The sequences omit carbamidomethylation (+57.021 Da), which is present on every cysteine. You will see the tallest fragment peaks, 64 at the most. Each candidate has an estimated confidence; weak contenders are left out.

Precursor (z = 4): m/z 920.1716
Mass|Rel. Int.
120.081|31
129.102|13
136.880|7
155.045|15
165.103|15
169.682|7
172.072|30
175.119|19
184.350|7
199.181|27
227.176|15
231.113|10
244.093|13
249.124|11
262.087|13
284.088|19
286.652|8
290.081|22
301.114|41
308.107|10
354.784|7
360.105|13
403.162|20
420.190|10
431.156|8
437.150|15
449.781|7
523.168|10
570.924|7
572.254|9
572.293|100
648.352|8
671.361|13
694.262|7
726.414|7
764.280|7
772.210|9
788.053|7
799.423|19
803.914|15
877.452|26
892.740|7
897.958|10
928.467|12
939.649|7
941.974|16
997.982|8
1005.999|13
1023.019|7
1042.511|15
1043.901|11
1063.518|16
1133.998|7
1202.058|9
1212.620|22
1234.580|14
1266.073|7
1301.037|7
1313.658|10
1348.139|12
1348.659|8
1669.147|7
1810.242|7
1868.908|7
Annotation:
ion	m/z
F immonium	120.08
b2-NH3	155.05
b2	172.07
y1	175.12
internal-NE	244.09
internal-CE-CO	262.09
b3-NH3	284.09
y4++	286.65
internal-CE	290.08
b3	301.11
internal-FC	308.11
internal-DED	360.11
b4-NH3	431.16
internal-FCE	437.15
internal-DEDY	523.17
y4	572.29
y5	671.36
y6	799.42
y7	928.47
y8	1042.51
y10	1212.62
y11	1313.66
Likeliest peptide: GNEFFCEVDEDYIQDKFNLTGLNEQVPHYR via the M+1 peak (prob. 55%); alternatively GNEFFCEVDEDYIQDKFN(deam)LTGLNEQVPHYR (prob. 20%); alternatively GNEFFCEVDEDYIQ(deam)DKFNLTGLNEQVPHYR (prob. 15%)
Organism: Homo sapiens | Neutral mass: 3676.657 Da (M+1 peak)

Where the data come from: The biological material was derived from Homo sapiens. Recorded for this sample: clinical group: histologically normal; time: fetal; material: liver; extract: basic reversed-phase peptide fractionation; method: basic reversed-phase fractionation, LTQ Orbitrap Elite; fraction: 11. Proteins were proteolysed with trypsin. Ion dissociation was performed by HCD.